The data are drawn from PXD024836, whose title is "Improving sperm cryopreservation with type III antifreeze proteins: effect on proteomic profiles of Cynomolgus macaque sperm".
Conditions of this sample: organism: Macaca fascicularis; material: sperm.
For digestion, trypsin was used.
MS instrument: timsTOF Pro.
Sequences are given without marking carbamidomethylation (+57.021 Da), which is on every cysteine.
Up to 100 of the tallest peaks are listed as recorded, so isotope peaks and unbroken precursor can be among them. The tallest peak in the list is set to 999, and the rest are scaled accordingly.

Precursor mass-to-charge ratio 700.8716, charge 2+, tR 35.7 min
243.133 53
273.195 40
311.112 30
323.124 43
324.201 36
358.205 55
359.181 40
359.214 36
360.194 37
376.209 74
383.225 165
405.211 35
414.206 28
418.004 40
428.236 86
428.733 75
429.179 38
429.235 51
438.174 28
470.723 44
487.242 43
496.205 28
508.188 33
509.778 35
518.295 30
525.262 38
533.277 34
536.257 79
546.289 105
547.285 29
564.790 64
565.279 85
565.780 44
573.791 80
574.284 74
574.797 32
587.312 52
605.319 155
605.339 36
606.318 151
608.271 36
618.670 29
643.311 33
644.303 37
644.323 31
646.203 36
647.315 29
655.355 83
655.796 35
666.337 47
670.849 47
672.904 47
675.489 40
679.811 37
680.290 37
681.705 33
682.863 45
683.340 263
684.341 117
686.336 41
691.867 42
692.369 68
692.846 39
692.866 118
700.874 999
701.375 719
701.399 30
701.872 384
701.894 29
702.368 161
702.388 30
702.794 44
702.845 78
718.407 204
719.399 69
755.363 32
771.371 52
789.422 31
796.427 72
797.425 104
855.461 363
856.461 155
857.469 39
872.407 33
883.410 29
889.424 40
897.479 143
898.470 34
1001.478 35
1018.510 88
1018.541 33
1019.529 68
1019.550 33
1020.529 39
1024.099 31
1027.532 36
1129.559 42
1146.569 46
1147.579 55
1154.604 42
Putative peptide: [+27.9949]-LIQYHLTQQTK
Posterior probability: 0.90
Modified residues: formylation on the N-terminus | Chemical formula: C63H101N17O19 | Theoretical neutral mass: 1399.7460 Da | Error: -12.4 ppm | Explained intensity: 65% | Observed mass: 1399.729 Da | Stretches of unproven order: L1-I2, Q9-K11
Fragment matches: 376.209 [y_3], 605.319 [y_5], 718.407 [y_6], 855.461 [y_7], 428.236 [y_7^2+], 1018.541 [y_8], 509.778 [y_8^2+], 1146.569 [y_9], 573.791 [y_9^2+], 383.225 [b_3], 546.289 [b_4], 683.340 [b_5], 796.427 [b_6], 897.479 [b_7], 358.205 [y_3-18], 487.242 [y_4-17], 587.312 [y_5-18], 1001.478 [y_8-17], 1129.559 [y_9-17], 564.790 [y_9-18^2+], 565.279 [y_9-17^2+], 666.337 [b_5-17], 518.295 [a_4], 655.355 [a_5], 691.867 [prec-18^2+], 692.369 [prec-17^2+], 700.874 [prec^2+], 405.211 [int IQY], 565.780 [y_9-17^2+ isotope], 684.341 [b_5 isotope], 701.375 [prec^2+ isotope], 701.872 [prec^2+ 2nd isotope], 702.368 [prec^2+ 3rd isotope], 856.461 [y_7 isotope], 857.469 [y_7 2nd isotope], 1019.550 [y_8 isotope], 1147.579 [y_9 isotope]